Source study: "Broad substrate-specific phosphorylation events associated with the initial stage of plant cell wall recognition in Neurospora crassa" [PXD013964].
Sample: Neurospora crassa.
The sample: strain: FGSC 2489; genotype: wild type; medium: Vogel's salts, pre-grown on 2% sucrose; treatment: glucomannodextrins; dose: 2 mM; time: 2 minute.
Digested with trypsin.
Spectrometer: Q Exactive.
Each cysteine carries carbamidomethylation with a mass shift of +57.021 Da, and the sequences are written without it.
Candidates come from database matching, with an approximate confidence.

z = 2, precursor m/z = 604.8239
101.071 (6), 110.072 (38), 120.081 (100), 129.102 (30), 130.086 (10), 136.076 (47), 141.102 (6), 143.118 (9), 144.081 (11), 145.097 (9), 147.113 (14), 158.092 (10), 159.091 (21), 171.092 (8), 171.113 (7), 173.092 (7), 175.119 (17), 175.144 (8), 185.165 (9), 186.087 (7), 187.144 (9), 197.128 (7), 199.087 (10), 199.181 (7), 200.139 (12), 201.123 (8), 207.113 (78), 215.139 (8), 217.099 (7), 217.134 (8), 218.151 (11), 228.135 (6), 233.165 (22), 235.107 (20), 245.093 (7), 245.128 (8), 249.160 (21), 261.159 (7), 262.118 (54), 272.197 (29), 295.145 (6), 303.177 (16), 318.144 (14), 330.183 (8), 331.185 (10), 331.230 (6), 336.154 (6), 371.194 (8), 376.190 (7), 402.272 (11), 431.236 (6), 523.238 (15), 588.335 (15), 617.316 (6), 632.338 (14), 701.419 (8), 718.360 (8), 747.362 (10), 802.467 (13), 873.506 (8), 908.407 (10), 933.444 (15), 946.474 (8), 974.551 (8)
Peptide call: SFTATLADALAK - 90%
Molecular formula: C54H89N13O18 | Theoretical neutral mass: 1207.6449 Da | Intensity explained: 41% | Cleavages seen: 9 of 11 | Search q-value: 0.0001 | From protein: C2H2 finger domain-containing protein (NCU04673, Q1K6F1) | Protein positions: 258-269 | Neutral mass: 1207.633 Da | Order not shown by the fragments: S1-F2, A7-D8
Peak labels:
- imm F, 120.081
- y1-H2O, 129.102
- y1-NH3, 130.086
- y1, 147.113
- y2-H2O, 200.139
- y2-NH3, 201.123
- a2, 207.113
- b2-H2O, 217.099
- y2, 218.151
- b2, 235.107
- b3-H2O, 318.144
- y3, 331.230
- b3, 336.154
- LADA internal, 371.194
- y4, 402.272
- y6, 588.335
- y7, 701.419
- y8, 802.467
- y9, 873.506
- y10, 974.551